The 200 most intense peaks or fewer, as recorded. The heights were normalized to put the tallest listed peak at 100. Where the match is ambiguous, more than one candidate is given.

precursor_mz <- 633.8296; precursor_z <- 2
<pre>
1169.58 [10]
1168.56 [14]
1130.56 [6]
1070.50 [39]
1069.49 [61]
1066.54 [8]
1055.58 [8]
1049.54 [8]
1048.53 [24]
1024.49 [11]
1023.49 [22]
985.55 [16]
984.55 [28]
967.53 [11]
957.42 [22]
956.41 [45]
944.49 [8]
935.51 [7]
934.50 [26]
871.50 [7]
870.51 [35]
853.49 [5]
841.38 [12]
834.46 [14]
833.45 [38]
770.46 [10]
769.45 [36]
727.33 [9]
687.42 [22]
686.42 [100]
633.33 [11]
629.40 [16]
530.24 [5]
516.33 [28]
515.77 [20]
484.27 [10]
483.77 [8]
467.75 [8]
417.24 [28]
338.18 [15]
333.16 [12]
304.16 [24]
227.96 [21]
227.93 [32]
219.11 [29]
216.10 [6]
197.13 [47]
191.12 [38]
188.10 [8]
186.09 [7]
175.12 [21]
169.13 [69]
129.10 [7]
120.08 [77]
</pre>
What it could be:
- FANTM(ox)GLVIER | 99%
Modified residues: oxidation on M5
Elemental formula: C55H91N15O17S
Theoretical neutral mass: 1265.6438 Da
Precursor mass error: +0.7 ppm
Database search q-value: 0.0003
Residues the ladder does not order: F1-A2, L7-V8
Ions assigned: F immonium = 120.08, y1 = 175.12, internal AN = 186.09, internal NT-CO = 188.10, a2 = 191.12, internal NT = 216.10, b2 = 219.11, y2 = 304.16, b3 = 333.16, y3 = 417.24, y8++ = 467.75, y9-H2O++ = 515.77, y5 = 629.40, y6 = 686.42, y6 iso1 = 687.42, y7-CH4SO = 769.45, y7-CH4SO iso1 = 770.46, y7 = 833.45, y7 iso1 = 834.46, y8-CH4SO = 870.51, y8-CH4SO iso1 = 871.50, y8 = 934.50, y9-CH4SO = 984.55, y9-CH4SO iso1 = 985.55, y9 = 1048.53, y9 iso1 = 1049.54, y10-CH4SO = 1055.58

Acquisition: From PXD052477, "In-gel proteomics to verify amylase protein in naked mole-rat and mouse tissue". The study's record names Mus musculus and Heterocephalus glaber. Protein digestion was performed with trypsin. Note that the data were acquired on Orbitrap Exploris 480 with HCD fragmentation.